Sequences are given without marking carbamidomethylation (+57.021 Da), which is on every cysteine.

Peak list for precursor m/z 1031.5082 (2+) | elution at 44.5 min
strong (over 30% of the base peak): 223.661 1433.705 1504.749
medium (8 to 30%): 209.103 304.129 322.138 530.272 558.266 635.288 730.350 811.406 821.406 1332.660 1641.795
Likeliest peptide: GYTVHATVQNLKDEEETK [0.90]
Modifications: none
Formula: C88H140N24O33
Precursor mass error: +0.2 ppm
Matched intensity: 66%
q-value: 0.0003
Taxon: Cajanus cajan
Neutral mass: 2061.002 Da
Stretches of unproven order: G1-T3, V8-D13, E14-K18
Peak identities: int HA (209.103) | b3-H2O (304.129) | b3 (322.138) | a5 (530.272) | b5 (558.266) | y5 (635.288) | b7 (730.350) | b8-H2O (811.406) | y14 2+ (821.406) | y11 (1332.660) | y12 (1433.705) | y13 (1504.749) | y14 (1641.795)

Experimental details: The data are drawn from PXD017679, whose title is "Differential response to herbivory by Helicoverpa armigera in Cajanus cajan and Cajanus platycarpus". Taxon: Cajanus cajan. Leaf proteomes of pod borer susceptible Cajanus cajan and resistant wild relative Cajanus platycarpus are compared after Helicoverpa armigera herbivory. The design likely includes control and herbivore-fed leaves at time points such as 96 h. Recorded for this sample: material: leaf. enzyme=trypsin. For these measurements the instrument was Q Exactive HF.